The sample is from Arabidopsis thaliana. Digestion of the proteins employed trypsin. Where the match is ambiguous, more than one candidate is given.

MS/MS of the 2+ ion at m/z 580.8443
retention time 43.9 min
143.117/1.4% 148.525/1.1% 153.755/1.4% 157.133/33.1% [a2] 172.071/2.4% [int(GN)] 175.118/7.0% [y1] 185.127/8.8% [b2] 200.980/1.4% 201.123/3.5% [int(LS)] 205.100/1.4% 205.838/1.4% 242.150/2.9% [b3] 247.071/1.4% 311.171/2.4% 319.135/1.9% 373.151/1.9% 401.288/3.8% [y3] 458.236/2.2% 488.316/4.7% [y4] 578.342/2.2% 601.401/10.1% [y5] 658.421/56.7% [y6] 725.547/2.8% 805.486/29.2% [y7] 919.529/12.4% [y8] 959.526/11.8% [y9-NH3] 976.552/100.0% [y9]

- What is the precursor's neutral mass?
  1159.674 Da, which is the difference m/z − 1.00728 multiplied by 2.

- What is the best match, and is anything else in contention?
  1) AIGNFGLSLLR (confident)

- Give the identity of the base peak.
  Peak m/z 976.552 -> y9: the last 9 residues (GNFGLSLLR), charge 1+.

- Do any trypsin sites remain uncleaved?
  There are none.

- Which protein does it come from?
  Methylthioribose-1-phosphate isomerase (At2g05830, Q9ZUG4), residues 148 to 158 (other genes whose proteins hold it: 3).

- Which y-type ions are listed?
  y1, y3, y4, y5, y6, y7, y8 and y9.